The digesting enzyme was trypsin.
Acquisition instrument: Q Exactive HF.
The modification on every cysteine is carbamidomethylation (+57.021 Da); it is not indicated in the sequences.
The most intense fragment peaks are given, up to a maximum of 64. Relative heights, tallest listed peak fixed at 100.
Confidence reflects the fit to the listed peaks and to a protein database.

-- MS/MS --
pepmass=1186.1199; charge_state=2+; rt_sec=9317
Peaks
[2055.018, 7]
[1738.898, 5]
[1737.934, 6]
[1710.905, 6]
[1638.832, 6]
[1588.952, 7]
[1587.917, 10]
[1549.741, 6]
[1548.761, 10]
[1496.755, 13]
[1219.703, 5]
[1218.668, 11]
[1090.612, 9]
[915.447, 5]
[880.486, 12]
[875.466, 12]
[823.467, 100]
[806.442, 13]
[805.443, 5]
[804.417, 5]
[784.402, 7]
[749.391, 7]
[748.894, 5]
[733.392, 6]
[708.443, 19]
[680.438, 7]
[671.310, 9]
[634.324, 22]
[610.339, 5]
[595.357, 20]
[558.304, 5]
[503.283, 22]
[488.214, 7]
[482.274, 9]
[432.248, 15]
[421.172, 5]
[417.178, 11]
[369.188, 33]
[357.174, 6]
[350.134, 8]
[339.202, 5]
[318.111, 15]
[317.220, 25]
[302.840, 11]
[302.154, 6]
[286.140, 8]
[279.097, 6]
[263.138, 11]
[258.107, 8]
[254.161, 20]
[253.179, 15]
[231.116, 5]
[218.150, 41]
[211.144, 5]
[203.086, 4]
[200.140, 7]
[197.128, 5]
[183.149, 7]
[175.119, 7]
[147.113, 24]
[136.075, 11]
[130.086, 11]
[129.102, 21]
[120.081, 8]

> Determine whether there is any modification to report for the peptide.
The answer is no.

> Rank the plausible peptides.
RPDLIIDGPLQYDAAVMADVAK
Probability correct: 0.99

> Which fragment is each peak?
y1-H2O: 129.102
y1-NH3: 130.086
imm(Y): 136.075
y1: 147.113
internal PL-CO: 183.149
y2-H2O: 200.140
internal MA: 203.086
internal PL: 211.144
y2: 218.150
internal VM: 231.116
b2: 254.161
internal DAA: 258.107
internal YD: 279.097
internal IDG: 286.140
internal AVM: 302.154
y3: 317.220
internal MAD: 318.111
internal PLQ: 339.202
internal YDA: 350.134
internal DAAV: 357.174
b3: 369.188
internal VMAD: 417.178
internal YDAA: 421.172
y4: 432.248
b4: 482.274
y5: 503.283
b5: 595.357
y6: 634.324
b6: 708.443
y7: 733.392
b13 2+: 748.894
b13 2+ M+1: 749.391
b14 2+: 784.402
y8: 804.417
b7-H2O: 805.443
b7-NH3: 806.442
b7: 823.467
y9: 875.466
b8: 880.486
b10: 1090.612
b11: 1218.668
b13: 1496.755
y15: 1548.761
b15: 1638.832
b16: 1737.934
b19: 2055.018